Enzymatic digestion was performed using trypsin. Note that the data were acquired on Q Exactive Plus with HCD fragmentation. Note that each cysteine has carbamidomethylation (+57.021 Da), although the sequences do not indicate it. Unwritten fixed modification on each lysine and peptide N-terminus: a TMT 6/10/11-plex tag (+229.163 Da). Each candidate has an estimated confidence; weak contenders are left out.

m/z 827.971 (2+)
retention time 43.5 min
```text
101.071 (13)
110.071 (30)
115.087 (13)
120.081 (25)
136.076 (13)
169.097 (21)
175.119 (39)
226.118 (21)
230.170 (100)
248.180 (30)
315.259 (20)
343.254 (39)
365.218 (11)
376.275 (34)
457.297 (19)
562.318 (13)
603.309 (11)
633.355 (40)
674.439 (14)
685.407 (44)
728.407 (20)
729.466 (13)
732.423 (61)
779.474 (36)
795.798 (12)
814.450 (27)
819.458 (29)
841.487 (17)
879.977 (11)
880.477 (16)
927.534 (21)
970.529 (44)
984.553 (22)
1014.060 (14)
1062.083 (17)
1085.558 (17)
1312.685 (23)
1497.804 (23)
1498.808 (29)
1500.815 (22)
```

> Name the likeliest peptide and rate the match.
LNIDEIGPQALSR
Confidence: near certain

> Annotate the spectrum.
175.119 y1
728.407 y7
841.487 y8
970.529 y9
1085.558 y10
1312.685 y12
343.254 b1
457.297 b2
685.407 b4
814.450 b5
927.534 b6
984.553 b7
315.259 a1
819.458 precursor-NH3²⁺
101.071 imm. Q
230.170 tag ion

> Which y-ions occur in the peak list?
y1, y7, y8, y9, y10 and y12.

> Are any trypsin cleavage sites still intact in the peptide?
No site was missed.

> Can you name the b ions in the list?
b1, b2, b4, b5, b6 and b7.